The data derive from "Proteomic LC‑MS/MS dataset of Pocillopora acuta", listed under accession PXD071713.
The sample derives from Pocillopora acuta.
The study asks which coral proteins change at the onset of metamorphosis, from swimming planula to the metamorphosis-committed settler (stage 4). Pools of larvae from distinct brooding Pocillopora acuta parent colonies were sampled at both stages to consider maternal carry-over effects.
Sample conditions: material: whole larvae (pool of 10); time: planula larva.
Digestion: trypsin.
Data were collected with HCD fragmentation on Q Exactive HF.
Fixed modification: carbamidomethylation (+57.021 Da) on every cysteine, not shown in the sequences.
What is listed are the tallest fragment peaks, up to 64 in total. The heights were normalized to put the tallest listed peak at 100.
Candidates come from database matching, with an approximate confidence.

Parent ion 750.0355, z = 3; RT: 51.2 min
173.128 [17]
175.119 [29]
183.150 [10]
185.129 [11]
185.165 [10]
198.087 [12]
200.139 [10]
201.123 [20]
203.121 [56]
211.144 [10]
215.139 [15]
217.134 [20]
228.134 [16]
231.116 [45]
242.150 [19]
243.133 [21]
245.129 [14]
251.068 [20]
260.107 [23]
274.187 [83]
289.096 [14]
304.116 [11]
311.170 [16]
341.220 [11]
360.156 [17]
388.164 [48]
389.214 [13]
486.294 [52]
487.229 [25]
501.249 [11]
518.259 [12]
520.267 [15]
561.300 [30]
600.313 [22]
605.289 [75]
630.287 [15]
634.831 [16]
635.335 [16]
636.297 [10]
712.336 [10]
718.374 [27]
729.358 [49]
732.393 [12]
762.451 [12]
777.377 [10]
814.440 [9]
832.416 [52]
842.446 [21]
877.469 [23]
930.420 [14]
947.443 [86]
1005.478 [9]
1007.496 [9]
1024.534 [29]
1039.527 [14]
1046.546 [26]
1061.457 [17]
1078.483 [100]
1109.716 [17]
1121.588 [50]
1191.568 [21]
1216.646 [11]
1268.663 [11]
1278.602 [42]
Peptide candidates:
1. VCQVLELQSLMDNLSEDVR (confidence 99%)
Mods: only the fixed ones | Share of listed intensity explained: 60% | Cleavages seen: 17 of 18 | Observed mass: 2247.085 Da | Order not shown by the fragments: V1-C2
Interpreted peaks: 173.128 internal SL-CO, 175.119 y1, 200.139 internal QV-CO, 201.123 internal SL, 215.139 internal LE-CO, 228.134 internal QV, 242.150 internal LQ, 243.133 internal LE, 260.107 b2, 274.187 y2, 289.096 internal CQ, 341.220 internal QVL, 388.164 b3, 389.214 y3, 487.229 b4, 501.249 internal CQVL, 518.259 y4, 600.313 b5, 605.289 y5, 712.336 b6-NH3, 718.374 y6, 729.358 b6, 832.416 y7, 842.446 b7, 930.420 y8-NH3, 947.443 y8, 1039.527 b9-H2O, 1061.457 y9-NH3, 1078.483 y9, 1191.568 y10, 1278.602 y11